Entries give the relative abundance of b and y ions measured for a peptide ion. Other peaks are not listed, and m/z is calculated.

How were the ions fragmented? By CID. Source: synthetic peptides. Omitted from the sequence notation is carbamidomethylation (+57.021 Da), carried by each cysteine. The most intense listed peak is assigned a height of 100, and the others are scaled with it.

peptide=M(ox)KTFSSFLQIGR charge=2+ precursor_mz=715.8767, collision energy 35
232.1404 9 y2
276.1376 37 b2
345.2245 14 y3
367.2214 1 y6^2
377.1853 15 b3
423.1967 6 b7^2
454.2534 1 y8^2
473.2831 20 y4
524.2537 10 b4
527.7877 1 y9^2
586.3671 24 y5
600.3101 3 b10^2
611.2858 9 b5
642.3589 7 y11^2
698.3178 37 b6
733.4355 18 y6
820.4676 38 y7
845.3862 9 b7
907.4996 64 y8
958.4703 10 b8
1054.5680 94 y9
1086.5288 10 b9
1155.6157 100 y10
1199.6129 13 b10
1256.6344 4 b11
1283.7107 3 y11

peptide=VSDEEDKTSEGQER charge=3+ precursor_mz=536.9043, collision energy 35
175.1190 1 y1
187.1077 9 b2
245.1244 2 y4^2
302.1347 1 b3
304.1616 1 y2
309.6457 1 y5^2
353.1617 1 y6^2
402.1745 1 b7^2
403.6856 1 y7^2
431.1772 3 b4
432.2201 2 y3
452.6984 1 b8^2
467.7331 2 y8^2
489.2416 15 y4
496.2144 1 b9^2
525.2465 20 y9^2
560.2198 1 b5
560.7357 3 b10^2
589.7678 8 y10^2
618.2842 7 y5
653.2757 1 b12^2
654.2891 14 y11^2
675.2468 2 b6
705.3162 4 y6
711.8026 100 y12^2
717.7970 1 b13^2
755.3186 67 y13^2
803.3417 2 b7
806.3639 1 y7
904.3894 1 b8
934.4589 1 y8
991.4214 1 b9
1049.4858 1 y9
1120.4641 1 b10
1177.4855 1 b11
1178.5284 1 y10

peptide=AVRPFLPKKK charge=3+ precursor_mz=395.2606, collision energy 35
147.1128 11 y1
171.1128 2 b2
202.1550 1 y3^2
250.6814 34 y4^2
275.2078 8 y2
286.1712 8 b5^2
307.2234 9 y5^2
327.2139 11 b3
342.7132 44 b6^2
403.3027 3 y3
424.2667 2 b4
429.2840 3 y7^2
455.2871 4 b8^2
500.3555 100 y4
507.3346 7 y8^2
519.3345 74 b9^2
556.8688 6 y9^2
571.3351 90 b5
613.4396 4 y5
684.4191 49 b6
781.4719 1 b7
909.5669 10 b8